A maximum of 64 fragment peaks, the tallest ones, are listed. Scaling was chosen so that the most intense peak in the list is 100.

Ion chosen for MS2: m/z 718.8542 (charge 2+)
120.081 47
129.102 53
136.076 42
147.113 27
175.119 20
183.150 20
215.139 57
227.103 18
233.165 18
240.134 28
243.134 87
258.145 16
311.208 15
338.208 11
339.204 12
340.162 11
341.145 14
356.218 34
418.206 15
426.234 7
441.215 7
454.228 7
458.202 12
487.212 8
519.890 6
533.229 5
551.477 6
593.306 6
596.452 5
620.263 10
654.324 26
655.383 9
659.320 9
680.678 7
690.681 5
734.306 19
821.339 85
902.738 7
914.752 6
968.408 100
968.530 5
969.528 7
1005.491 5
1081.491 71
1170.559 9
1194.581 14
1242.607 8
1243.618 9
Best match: ELILFSNSDNER
P(correct): 0.99
PTMs: none
Mass error: -0.3 ppm
Matched intensity: 56%
Bonds covered: 9 of 11
Peak labels:
120.081: F immonium
175.119: y1
215.139: a2
243.134: b2
338.208: b3-H2O
356.218: b3
418.206: y3
533.229: y4
620.263: y5
734.306: y6
821.339: y7
968.408: y8
1081.491: y9
1194.581: y10

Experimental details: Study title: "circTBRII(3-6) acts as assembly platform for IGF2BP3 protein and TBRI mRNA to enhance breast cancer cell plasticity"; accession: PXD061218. Sample from Homo sapiens. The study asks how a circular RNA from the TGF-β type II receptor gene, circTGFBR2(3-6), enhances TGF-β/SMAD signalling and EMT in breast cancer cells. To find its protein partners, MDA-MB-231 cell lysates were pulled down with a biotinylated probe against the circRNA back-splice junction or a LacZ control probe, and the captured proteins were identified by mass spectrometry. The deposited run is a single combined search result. Conditions of this sample: strain: MDA-MB-231; material: cell lysate; extract: RNA pull-down with biotinylated antisense probe, on-bead tryptic digest. The enzyme used for digestion was trypsin. Data were collected with HCD fragmentation on Orbitrap Exploris 480.